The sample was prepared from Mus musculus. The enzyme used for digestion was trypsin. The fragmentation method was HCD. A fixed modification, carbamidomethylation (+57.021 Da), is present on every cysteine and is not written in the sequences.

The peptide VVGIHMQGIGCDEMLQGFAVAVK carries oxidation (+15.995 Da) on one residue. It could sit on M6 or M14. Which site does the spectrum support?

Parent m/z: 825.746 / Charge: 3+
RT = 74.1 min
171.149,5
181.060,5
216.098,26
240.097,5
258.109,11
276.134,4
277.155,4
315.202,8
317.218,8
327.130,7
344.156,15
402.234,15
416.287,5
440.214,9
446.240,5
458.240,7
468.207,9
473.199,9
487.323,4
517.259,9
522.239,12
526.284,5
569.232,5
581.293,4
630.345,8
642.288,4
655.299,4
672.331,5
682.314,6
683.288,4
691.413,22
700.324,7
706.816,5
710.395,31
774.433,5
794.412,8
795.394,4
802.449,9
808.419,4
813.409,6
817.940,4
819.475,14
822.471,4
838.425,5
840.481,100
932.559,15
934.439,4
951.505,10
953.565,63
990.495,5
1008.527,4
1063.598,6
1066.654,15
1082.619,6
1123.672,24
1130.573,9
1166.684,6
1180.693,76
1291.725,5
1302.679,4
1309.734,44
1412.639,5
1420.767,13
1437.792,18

Checked against b13^2+ at 706.816, b9 at 951.505 and y10 at 1063.598: M6 fits, no fit for M14. Answer: M6 (VVGIHM[Oxidation]QGIGCDEMLQGFAVAVK).

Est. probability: 99%
Explained peaks:
171.149 a2
317.218 y3
416.287 y4
487.323 y5
642.288 b12^2+
691.413 y7
706.816 b13^2+
802.449 y8-17
819.475 y8
838.425 b8
932.559 y9
951.505 b9
1008.527 b10
1063.598 y10
1412.639 b13